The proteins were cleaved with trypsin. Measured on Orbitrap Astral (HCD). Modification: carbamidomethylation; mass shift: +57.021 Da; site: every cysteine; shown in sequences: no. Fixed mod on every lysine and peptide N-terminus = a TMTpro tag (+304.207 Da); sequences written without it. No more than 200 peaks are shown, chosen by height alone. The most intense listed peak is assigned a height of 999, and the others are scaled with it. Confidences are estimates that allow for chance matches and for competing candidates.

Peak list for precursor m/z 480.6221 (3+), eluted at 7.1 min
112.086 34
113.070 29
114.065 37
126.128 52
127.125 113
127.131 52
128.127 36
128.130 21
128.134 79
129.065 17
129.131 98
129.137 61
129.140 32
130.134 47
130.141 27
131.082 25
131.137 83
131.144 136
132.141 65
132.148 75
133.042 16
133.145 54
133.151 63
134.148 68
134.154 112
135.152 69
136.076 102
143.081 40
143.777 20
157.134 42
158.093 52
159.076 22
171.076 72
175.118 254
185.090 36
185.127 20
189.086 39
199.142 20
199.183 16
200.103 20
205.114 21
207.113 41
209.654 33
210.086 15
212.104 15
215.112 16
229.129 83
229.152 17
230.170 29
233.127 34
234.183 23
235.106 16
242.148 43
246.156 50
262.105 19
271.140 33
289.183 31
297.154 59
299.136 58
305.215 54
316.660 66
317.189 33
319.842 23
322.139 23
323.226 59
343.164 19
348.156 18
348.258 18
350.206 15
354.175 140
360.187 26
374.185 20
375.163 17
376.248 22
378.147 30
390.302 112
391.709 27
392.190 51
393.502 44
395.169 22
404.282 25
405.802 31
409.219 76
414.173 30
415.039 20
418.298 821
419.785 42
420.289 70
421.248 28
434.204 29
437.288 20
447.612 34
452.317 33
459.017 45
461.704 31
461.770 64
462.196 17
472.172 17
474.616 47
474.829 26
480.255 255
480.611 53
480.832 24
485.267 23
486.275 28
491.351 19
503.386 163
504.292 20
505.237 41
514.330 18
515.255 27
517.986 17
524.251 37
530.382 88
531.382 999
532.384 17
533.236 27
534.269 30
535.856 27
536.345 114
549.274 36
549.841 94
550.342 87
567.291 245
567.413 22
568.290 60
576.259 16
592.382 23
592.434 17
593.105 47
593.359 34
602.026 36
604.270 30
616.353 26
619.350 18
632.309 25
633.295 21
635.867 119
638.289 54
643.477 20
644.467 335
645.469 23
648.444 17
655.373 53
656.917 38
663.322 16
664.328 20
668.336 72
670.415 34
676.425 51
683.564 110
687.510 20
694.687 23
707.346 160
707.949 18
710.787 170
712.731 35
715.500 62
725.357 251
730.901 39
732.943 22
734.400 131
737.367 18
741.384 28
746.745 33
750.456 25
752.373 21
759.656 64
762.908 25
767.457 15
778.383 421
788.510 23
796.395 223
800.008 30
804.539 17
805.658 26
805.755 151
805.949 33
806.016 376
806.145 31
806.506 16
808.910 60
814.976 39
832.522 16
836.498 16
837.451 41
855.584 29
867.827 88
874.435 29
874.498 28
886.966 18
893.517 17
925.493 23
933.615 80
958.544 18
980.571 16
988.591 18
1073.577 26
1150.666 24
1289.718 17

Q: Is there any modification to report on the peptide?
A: No, nothing to report.

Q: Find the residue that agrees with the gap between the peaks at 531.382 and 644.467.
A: They sit 113.085 apart, and that matches leucine or isoleucine (L/I) (residue mass 113.084).

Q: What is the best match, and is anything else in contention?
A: LIIAGTSAYAR
How sure: almost certain, 99%

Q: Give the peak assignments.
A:
mz,ion
531.382,b2
418.298,b1
778.383,y8-H2O
644.467,b3
175.118,y1
725.357,y7
567.291,y5
796.395,y8
503.386,a2
707.346,y7-H2O
354.175,y7-H2O 2+
131.144,reporter ion
127.125,reporter ion
134.154,reporter ion
390.302,a1
136.076,Imm-Y
129.131,reporter ion
229.129,y2-NH3
131.137,reporter ion
128.134,reporter ion
409.219,y3
132.148,reporter ion
668.336,y6
171.076,int. TS-H2O
135.152,reporter ion
134.148,reporter ion
132.141,reporter ion
133.151,reporter ion
715.500,b4
129.137,reporter ion
568.290,y5 iso1
133.145,reporter ion
305.215,tag ion
127.131,reporter ion
126.128,reporter ion
158.093,y1-NH3
392.190,y3-NH3
246.156,y2
474.616,prec-H2O 3+
130.134,reporter ion
242.148,int. IAG
157.134,int. IA-CO
207.113,int. AY-CO
189.086,int. TS
549.274,y5-H2O
128.127,reporter ion
112.086,Imm-R-NH3
129.140,reporter ion
130.141,reporter ion
131.082,int. GT-CO
322.139,int. SAY
645.469,b3 iso1
159.076,int. GT
128.130,reporter ion
205.114,y3 2+
185.127,int. IA
687.510,a4
532.384,b2 iso1
129.065,int. AG
235.106,int. AY

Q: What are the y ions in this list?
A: y1, y2, y3, y5, y6, y7 and y8.

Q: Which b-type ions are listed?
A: b1, b2, b3 and b4.

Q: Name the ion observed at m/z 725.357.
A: At m/z 725.357 the ion is y7, which denotes the last 7 residues (GTSAYAR), charge 1+.